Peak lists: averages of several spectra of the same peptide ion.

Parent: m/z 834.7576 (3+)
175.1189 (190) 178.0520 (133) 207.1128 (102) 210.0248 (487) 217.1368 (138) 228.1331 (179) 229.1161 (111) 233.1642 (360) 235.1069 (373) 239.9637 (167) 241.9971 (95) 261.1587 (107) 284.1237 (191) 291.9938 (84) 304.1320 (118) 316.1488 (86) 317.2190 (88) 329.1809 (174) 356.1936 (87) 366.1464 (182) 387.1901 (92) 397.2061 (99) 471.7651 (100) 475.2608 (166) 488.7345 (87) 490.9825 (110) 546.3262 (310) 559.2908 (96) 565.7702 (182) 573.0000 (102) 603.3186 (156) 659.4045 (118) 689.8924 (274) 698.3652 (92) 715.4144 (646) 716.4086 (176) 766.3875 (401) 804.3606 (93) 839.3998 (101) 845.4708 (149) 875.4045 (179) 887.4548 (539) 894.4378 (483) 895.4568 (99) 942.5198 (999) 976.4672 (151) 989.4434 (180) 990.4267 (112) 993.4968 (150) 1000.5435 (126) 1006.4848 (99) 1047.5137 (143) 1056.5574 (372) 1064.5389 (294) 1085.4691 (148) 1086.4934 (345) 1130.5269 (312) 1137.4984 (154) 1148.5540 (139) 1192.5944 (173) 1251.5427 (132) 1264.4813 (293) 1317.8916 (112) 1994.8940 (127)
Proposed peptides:
1) LNTPGELQAN[Deamidated]GTIQAVQYQGAATR | fairly high, 90%
Intensity explained: 24% | From protein: Uncharacterized ABC transporter ATP-binding protein YdcT (ydcT, P77795) | Residues the ladder does not order: L1-N2, P4-I13, G20-T23
Annotated peaks:
  894.4378 y8
  766.3875 y7
  1064.5389 y10
  284.1237 PGE internal
  175.1189 y1
  228.1331 b2
  329.1809 b3
  1192.5944 y11
  475.2608 y5
  603.3186 y6
  976.4672 y9-NH3
  993.4968 y9
  1047.5137 y10-NH3
  397.2061 PGEL internal
  387.1901 N[Deamidated]GTI internal
  488.7345 y9-NH3^2

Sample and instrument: The sample was sourced from Escherichia coli. MS/MS fragmentation: HCD.